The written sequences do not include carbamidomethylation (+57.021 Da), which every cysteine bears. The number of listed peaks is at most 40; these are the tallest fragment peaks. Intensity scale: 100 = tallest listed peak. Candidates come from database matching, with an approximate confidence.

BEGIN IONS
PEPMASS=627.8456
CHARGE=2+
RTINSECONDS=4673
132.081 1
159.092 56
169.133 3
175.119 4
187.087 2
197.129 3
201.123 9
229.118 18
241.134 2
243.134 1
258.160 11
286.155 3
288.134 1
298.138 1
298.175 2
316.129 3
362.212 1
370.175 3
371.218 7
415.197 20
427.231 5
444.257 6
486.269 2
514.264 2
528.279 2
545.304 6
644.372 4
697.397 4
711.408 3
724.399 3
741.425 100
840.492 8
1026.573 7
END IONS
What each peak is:
159.092  imm(W)
169.133  int VP-28
175.119  y1
197.129  int VP
201.123  a2
229.118  b2
258.160  int WV-28
286.155  int WV
288.134  int EW-28
298.175  int PVT
316.129  int EW
362.212  y7-18^2+
371.218  y7^2+
415.197  b3
427.231  y4-17
444.257  y4
486.269  a4
514.264  b4
528.279  y5-17
545.304  y5
644.372  y6
724.399  y7-17
741.425  y7
840.492  y8
1026.573  y9
Likeliest peptide: VEWVPVTPATR [0.99]
Modifications: none; Molecular formula: C58H91N15O16; Theoretical neutral mass: 1253.6768 Da; Explained intensity: 94%; Bond coverage: 7 of 10; From protein: ABC-type transporter, periplasmic component, probable glutamate and aspartate transporter (Rmet_2540, Q1LKA9); Measured neutral mass: 1253.677 Da

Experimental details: The sample under study is from Cupriavidus metallidurans CH34. Protease: trypsin. Mass spectrometer Orbitrap Exploris 480, fragmentation HCD.